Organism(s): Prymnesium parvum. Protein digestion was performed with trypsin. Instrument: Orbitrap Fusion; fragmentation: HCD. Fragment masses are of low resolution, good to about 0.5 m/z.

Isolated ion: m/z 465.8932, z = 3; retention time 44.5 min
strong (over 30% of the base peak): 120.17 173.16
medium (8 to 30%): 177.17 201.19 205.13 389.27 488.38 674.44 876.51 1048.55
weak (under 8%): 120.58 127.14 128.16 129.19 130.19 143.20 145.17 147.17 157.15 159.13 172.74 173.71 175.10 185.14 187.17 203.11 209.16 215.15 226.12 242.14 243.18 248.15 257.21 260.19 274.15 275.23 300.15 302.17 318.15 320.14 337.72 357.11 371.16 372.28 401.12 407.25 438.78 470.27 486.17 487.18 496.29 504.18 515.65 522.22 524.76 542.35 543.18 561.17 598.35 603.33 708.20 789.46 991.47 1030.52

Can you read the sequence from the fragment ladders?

The precursor sits at m/z 465.8932 with charge 3+, so the neutral mass is 1394.658 Da.

Reading the y ions from the C-terminus, with water plus a proton (19.018) as the start:
y1 147.17: +128.15 = K/Q
y2 275.23: +128.06 = K/Q
y3 389.27: +114.04 = N
y4 488.38: +99.11 = V
y5 603.33: +114.95 = D
y6 674.44: +71.11 = A
y7 789.46: +115.02 = D
y8 876.51: +87.05 = S
y9 991.47: +114.96 = D
y10 1048.55: +57.08 = G
The gap from the last y ion to the whole peptide (MH+) is 347.12, which corresponds to a stretch of undetermined residues

Together the steps give <347.12>GDSDADVN(K/Q)(K/Q), with each open stretch written as its mass.

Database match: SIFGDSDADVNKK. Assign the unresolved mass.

347.12: SIF, 347.185 by calculation
Peptide mass: 1394.668 Da (calculated).

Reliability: 99%
Peaks accounted for: a2 (173.16), immonium F (120.17), y3 (389.27), y6 (674.44), y10 (1048.55), b2 (201.19), y8 (876.51), y4 (488.38), y5 (603.33), y7 (789.46), y1-H2O (129.19), y9 (991.47), y10 2+ (524.76), y11 2+ (598.35), y1 (147.17), y2 (275.23), y8 2+ (438.78), y9 2+ (496.29), b10 2+ (504.18), y3-NH3 (372.28), y5 2+ (302.17)